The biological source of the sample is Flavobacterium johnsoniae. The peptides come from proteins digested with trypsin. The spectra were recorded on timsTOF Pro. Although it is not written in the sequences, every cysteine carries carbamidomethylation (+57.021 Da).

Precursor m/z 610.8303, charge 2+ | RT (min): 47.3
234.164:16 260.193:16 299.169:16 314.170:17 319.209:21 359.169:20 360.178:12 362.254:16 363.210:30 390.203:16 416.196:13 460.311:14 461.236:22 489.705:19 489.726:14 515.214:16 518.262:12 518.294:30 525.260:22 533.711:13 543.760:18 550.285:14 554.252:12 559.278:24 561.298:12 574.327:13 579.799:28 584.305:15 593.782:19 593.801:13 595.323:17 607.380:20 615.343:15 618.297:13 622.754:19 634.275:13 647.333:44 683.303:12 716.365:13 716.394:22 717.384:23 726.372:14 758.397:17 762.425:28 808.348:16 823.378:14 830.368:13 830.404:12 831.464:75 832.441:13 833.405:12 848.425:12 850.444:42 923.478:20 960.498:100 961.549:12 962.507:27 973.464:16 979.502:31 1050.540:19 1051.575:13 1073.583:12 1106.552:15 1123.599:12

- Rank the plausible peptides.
  FIEAIENGTVK (0.99)

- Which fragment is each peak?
  314.170 -> int(IEA) | 390.203 -> b3 | 461.236 -> b4 | 518.294 -> y5 | 574.327 -> b5 | 647.333 -> y6 | 831.464 -> y8 | 960.498 -> y9 | 1073.583 -> y10

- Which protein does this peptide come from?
  Uncharacterized protein (Fjoh_4154, A5FCA6), residues 20 to 30.

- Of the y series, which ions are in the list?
  y5, y6, y8, y9 and y10.